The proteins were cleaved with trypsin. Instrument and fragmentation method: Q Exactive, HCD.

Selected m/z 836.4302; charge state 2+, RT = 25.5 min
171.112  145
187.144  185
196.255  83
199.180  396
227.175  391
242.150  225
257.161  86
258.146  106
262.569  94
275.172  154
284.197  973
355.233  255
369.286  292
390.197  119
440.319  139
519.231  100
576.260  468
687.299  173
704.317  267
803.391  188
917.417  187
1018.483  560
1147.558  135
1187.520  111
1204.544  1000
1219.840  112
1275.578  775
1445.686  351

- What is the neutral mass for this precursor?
  First m/z − 1.00728, then × 2: 1670.846 Da.

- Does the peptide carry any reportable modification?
  The answer is no.

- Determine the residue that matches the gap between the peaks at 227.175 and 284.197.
  The two peaks differ by 57.022; this matches glycine (G), residue mass 57.021.

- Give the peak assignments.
  275.172 (y2 +QK), 390.197 (y3 +D), 576.260 (y5 +GE), 704.317 (y6 +Q), 803.391 (y7 +V), 1018.483 (y9 +TN), 1204.544 (y11 +GE), 1275.578 (y12 +A), 1445.686 (y14 +GL), 227.175 (b2 +LL), 284.197 (b3 +G), 257.161 (y2-H2O), 258.146 (y2-NH3), 687.299 (y6-NH3), 1187.520 (y11-NH3), 199.180 (a2), 171.112 (internal LG), 242.150 (internal GLA), 355.233 (internal LGLA)

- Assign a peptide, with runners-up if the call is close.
  LLGLAGETNVQGEDQK [99%]

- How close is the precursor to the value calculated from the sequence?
  The theoretical m/z is 836.4310, which gives an error of -1.0 ppm.